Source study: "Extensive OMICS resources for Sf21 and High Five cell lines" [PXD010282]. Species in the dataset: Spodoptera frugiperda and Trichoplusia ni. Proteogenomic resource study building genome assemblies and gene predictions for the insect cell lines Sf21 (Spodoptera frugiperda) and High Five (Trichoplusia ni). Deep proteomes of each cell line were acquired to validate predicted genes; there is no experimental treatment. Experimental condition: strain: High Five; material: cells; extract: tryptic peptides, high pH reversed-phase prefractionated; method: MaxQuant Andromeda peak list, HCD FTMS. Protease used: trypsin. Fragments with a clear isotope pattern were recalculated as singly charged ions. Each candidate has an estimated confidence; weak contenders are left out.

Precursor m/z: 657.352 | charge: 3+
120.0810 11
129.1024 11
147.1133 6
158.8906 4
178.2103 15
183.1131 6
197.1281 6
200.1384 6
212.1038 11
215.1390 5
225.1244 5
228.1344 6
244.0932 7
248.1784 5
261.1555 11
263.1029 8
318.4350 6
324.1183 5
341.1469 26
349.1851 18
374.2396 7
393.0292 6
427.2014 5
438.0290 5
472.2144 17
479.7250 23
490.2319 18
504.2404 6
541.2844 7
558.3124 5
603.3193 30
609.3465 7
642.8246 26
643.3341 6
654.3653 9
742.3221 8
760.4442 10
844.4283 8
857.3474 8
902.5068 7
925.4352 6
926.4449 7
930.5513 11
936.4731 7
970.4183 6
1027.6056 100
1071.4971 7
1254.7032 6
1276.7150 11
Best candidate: QVFDLPNEPGLC(cam)LLLNK
Est. probability: 99%
Lower-ranked matches: nothing close
Chemical formula: C89H144N22O26S; Monoisotopic mass: 1969.0343 Da; Matched intensity: 57%; Bond coverage: 9 of 16; Species: Trichoplusia ni; Precursor neutral mass: 1969.034 Da; Residues the ladder does not order: Q1-V2, F3-D4, P6-E8, G10-L11, C12-L14
Labelled peaks:
120.0810 11 imm F
129.1024 11 y1-H2O
147.1133 6 y1
158.8906 4 ?
178.2103 15 ?
183.1131 6 ?
197.1281 6 ?
200.1384 6 a2
212.1038 11 int PN
215.1390 5 ?
225.1244 5 ?
228.1344 6 b2
244.0932 7 int NE
248.1784 5 ?
261.1555 11 y2
263.1029 8 int FD
318.4350 6 ?
324.1183 5 ?
341.1469 26 int PNE
349.1851 18 ?
374.2396 7 y3
393.0292 6 ?
427.2014 5 ?
438.0290 5 ?
472.2144 17 b4-H2O
479.7250 23 ?
490.2319 18 b4
504.2404 6 ?
541.2844 7 int PGLC(cam)L
558.3124 5 ?
603.3193 30 b5
609.3465 7 ?
642.8246 26 ?
643.3341 6 ?
654.3653 9 int PGLC(cam)LL
742.3221 8 ?
760.4442 10 y6
844.4283 8 ?
857.3474 8 ?
902.5068 7 ?
925.4352 6 b8-H2O
926.4449 7 ?
930.5513 11 y8
936.4731 7 ?
970.4183 6 ?
1027.6056 100 y9
1071.4971 7 ?
1254.7032 6 ?
1276.7150 11 ?